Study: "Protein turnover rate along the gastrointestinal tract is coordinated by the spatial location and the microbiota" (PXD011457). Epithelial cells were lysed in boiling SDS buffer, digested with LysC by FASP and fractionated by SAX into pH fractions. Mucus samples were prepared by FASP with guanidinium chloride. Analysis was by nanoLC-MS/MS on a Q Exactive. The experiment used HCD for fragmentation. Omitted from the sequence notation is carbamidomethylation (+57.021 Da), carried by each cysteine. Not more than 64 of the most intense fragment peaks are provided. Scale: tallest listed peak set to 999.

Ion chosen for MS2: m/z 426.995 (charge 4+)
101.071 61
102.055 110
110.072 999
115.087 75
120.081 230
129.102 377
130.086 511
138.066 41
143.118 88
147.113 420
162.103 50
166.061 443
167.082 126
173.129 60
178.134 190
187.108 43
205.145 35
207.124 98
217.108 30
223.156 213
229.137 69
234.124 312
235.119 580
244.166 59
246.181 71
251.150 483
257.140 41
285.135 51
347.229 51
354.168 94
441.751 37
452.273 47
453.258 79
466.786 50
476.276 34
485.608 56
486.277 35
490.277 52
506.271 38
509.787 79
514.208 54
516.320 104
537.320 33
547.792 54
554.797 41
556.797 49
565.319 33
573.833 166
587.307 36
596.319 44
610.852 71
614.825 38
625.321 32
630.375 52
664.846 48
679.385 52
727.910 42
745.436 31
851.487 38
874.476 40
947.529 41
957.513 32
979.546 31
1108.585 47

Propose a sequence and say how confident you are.
LHPHFSRILQETVK
Reliability: 99%

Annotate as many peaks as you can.
  101.071 Imm-Q
  102.055 Imm-E
  110.072 Imm-H
  120.081 Imm-F
  129.102 y1-H2O
  130.086 y1-NH3
  147.113 y1
  207.124 HP-CO internal
  223.156 a2
  235.119 HP internal
  246.181 y2
  251.150 b2
  257.140 HF-CO internal
  285.135 HF internal
  347.229 y3
  453.258 y11 3+
  476.276 y4
  485.608 y12 3+
  537.320 y9 2+
  587.307 y5-NH3
  610.852 y10 2+
  625.321 PHFSR internal
  679.385 y11 2+
  727.910 y12 2+

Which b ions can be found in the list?
b2.

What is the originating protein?
Hexokinase HKDC1 (Hkdc1, Q91W97), residues 864 to 877.